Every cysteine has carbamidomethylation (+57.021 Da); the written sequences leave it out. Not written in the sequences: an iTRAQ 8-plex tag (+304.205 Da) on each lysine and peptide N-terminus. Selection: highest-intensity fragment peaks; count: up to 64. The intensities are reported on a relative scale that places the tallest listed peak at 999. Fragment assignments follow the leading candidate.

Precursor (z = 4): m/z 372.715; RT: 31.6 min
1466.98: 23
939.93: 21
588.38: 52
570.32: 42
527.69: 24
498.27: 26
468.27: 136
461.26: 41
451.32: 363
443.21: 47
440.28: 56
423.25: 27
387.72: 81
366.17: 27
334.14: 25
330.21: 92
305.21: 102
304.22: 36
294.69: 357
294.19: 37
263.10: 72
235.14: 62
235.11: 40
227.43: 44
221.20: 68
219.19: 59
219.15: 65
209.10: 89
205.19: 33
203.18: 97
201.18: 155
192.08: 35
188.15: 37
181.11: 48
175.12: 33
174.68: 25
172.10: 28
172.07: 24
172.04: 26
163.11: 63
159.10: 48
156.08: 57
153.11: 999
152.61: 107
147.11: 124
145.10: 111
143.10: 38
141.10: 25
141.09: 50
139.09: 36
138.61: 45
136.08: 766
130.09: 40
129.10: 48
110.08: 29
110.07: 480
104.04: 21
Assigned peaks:
451.32,y1
588.38,y2
294.69,y2(2+)
330.21,y3(2+)
387.72,y4(2+)
461.26,y5(2+)
468.27,b1
440.28,a1
181.11,int AH-CO
209.10,int AH
235.11,int FD-CO
263.10,int FD
334.14,int FDA
110.07,Imm-H
136.08,Imm-Y
305.21,whole tag
Best candidate: YVFDAHK
Assignment confidence: 99%
Molecular formula: C56[13C]14H106N16[15N]2O17
Calculated mass: 1486.8394 Da
Explained intensity: 49%
Bond coverage: 6 of 6
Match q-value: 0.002
From protein: Selenocysteine-specific elongation factor (EEFSEC, A0A452FKK8)
Precursor neutral mass: 1486.831 Da

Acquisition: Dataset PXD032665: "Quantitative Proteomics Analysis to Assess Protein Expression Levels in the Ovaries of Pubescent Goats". Organism: Capra hircus. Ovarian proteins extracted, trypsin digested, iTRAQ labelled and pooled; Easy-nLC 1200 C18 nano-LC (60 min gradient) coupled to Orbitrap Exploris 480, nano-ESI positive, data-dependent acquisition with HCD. Conditions of this sample: strain: Anhui white goat; material: ovary; itraq mix: prepubertal and pubertal ovaries. Digestion was done with trypsin.